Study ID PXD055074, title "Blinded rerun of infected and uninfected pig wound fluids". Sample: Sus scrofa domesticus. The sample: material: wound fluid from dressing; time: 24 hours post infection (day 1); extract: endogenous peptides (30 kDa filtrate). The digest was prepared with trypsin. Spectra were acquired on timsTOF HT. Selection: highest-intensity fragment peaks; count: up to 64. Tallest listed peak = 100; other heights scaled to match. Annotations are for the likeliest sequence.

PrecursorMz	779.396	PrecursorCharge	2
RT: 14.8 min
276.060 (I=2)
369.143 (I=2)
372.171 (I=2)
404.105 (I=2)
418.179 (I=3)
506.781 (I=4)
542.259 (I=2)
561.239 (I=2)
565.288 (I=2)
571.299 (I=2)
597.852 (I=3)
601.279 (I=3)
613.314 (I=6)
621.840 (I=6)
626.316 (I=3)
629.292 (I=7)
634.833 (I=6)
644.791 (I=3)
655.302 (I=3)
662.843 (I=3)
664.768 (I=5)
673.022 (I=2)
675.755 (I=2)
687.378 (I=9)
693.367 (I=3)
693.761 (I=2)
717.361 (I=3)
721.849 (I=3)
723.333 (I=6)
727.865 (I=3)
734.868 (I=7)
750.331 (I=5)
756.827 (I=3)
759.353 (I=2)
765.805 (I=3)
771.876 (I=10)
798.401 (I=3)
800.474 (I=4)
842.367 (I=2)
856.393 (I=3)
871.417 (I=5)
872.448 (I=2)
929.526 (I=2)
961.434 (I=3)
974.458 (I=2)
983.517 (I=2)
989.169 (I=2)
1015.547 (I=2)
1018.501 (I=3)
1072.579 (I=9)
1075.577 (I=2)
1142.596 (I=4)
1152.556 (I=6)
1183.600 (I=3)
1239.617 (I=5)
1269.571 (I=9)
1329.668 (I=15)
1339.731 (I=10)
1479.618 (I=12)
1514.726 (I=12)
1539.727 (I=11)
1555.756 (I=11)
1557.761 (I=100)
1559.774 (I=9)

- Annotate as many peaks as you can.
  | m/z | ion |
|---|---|
| 626.316 | b11-NH3²⁺ |
| 634.833 | b11²⁺ |
| 687.378 | y6 |
| 734.868 | b13²⁺ |
| 800.474 | y7 |
| 871.417 | b8 |
| 1015.547 | y9 |
| 1072.579 | y10 |
| 1183.600 | y11-NH3 |
| 1329.668 | y12 |

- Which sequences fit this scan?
  VEEQGSQLRLQAEA
Probability correct: 0.99
Lower-ranked matches: none close

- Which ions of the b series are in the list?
  b8, b11 and b13.

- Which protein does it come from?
  Apolipoprotein E (APOE, P18650), residues 260 to 273; it is shared, with other genes numbering 3.

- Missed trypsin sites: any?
  The enzyme failed to cut after R9, giving a count of 1.